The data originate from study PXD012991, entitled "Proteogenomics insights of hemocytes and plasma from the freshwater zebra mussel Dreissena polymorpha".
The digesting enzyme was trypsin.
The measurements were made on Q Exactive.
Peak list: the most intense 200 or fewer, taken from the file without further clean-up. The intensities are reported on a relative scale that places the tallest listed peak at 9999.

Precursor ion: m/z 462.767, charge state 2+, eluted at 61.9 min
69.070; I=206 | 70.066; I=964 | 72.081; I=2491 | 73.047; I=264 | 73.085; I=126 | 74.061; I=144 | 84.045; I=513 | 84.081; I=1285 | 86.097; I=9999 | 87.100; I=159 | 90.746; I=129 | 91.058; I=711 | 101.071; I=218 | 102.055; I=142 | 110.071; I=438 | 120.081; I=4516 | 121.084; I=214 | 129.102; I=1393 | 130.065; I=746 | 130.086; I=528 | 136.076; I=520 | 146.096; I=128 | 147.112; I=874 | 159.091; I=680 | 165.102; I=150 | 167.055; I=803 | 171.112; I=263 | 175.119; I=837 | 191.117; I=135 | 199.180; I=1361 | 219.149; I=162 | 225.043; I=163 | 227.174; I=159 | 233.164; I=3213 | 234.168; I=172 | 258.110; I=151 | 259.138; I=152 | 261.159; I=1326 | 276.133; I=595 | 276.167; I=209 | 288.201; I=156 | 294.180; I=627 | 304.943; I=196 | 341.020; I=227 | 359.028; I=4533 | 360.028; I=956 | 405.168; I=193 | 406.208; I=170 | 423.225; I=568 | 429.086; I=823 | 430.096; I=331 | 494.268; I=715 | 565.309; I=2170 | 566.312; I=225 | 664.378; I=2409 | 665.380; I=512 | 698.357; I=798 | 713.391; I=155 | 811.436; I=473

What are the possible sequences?
1. LFVAAFTR - fairly high, 95%

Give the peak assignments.
* 86.097 = imm. L/I
* 120.081 = imm. F
* 233.164 = a2
* 72.081 = imm. V
* 664.378 = y6
* 565.309 = y5
* 261.159 = b2
* 175.119 = y1
* 494.268 = y4
* 665.380 = y6 isotope
* 811.436 = y7
* 171.112 = int VA
* 566.312 = y5 isotope
* 121.084 = imm. F isotope
* 276.167 = y2
* 234.168 = a2 isotope
* 406.208 = y3-NH3
* 87.100 = imm. L/I isotope
* 259.138 = y2-NH3
* 74.061 = imm. T
* 73.085 = imm. V isotope

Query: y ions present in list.
y1, y2, y4, y5, y6 and y7.

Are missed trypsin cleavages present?
Missed cleavages: none.